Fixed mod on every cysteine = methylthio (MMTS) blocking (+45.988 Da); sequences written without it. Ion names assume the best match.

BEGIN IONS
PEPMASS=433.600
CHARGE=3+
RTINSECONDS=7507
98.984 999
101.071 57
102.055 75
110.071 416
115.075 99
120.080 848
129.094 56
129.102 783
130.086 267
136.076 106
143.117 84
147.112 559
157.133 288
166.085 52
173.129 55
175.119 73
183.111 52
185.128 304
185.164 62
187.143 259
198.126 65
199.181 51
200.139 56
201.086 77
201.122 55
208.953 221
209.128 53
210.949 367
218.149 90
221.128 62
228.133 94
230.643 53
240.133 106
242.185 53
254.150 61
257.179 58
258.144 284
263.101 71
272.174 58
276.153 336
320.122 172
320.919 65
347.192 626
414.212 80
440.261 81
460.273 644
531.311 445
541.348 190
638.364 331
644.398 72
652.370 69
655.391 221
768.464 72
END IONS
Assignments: y(1) (147.11), y(2) (276.15), y(3) (347.19), y(4) (460.27), y(4)++ (230.64), y(5) (531.31), y(6) (644.40), b(2) (242.19), b(4) (541.35), b(5) (655.39), y(1)-H2O (129.10), y(1)-NH3 (130.09), y(2)-H2O (258.14), b(5)-NH3 (638.36), int(WLN) (414.21), immonium E (102.06)
Peptide matches:
1) KLWLNLAIAEK	near certain
Elemental formula: C62H103N15O15; Monoisotopic mass: 1297.7758 Da; Explained intensity: 46%; Bond coverage: 8 of 10; Source protein: Adenylosuccinate lyase (ADE13, Q05911); Residues: 35-45; Protein's organism: Saccharomyces cerevisiae

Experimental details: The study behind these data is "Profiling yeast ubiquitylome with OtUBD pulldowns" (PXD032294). The sample derives from Saccharomyces cerevisiae. The sample was digested using trypsin. Measured on Q Exactive.